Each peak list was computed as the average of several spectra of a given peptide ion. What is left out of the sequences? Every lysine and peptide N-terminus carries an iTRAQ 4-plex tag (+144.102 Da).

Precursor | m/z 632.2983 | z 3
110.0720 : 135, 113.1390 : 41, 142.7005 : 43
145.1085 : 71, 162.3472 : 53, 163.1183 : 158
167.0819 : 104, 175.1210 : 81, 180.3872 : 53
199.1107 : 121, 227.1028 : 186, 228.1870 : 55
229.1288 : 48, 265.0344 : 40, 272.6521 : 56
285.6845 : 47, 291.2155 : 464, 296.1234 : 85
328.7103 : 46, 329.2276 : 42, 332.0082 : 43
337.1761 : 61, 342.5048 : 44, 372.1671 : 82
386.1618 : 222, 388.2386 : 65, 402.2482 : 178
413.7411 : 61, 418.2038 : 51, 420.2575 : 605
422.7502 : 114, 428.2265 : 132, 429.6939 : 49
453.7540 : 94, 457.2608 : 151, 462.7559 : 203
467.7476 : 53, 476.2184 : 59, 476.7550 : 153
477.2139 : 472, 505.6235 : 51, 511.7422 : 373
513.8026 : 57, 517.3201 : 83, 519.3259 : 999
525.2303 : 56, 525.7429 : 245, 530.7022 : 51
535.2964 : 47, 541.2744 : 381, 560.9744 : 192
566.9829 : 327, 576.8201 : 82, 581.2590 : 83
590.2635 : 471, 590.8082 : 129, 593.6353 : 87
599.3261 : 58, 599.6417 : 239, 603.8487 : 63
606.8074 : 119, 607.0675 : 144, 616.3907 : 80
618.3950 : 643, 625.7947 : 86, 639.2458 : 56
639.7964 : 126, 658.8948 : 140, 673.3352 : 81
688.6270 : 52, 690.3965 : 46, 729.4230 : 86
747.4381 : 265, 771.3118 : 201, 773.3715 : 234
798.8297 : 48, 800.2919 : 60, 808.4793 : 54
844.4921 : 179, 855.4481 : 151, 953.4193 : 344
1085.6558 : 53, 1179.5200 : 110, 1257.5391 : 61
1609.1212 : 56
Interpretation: RSS(+79.97)SELS(+79.97)PEVVEK [medium, 80%]; or RS(+79.97)SSELS(+79.97)PEVVEK [very low, 10%]; or RSSS(+79.97)ELS(+79.97)PEVVEK [very low, 10%]
Source protein: Serine/arginine repetitive matrix protein 2 (Srrm2, Q8BTI8) | Protein positions: 1337-1349
Interpreted peaks (top candidate):
m/z 145.1085: intact tag
m/z 199.1107: int PE-28
m/z 227.1028: int PE
m/z 272.6521: b4-98^2
m/z 291.2155: y1
m/z 337.1761: b5-98^2
m/z 386.1618: b5^2
m/z 388.2386: b2
m/z 402.2482: y2-18
m/z 413.7411: y6-18^2
m/z 420.2575: y2
m/z 422.7502: y6^2
m/z 457.2608: b3-98
m/z 477.2139: b7-98^2
m/z 513.8026: y8-98^2
m/z 519.3259: y3
m/z 525.7429: b8-98^2
m/z 590.2635: b9-98^2
m/z 599.6417: precursor-98^3
m/z 618.3950: y4
m/z 639.2458: b9^2
m/z 639.7964: b10-98^2
m/z 673.3352: b5-98
m/z 729.4230: y5-18
m/z 747.4381: y5
m/z 771.3118: b5
m/z 844.4921: y6
m/z 953.4193: b7-98
m/z 1179.5200: b9-98

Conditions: Organism(s): Mus musculus. MS/MS fragmentation: HCD.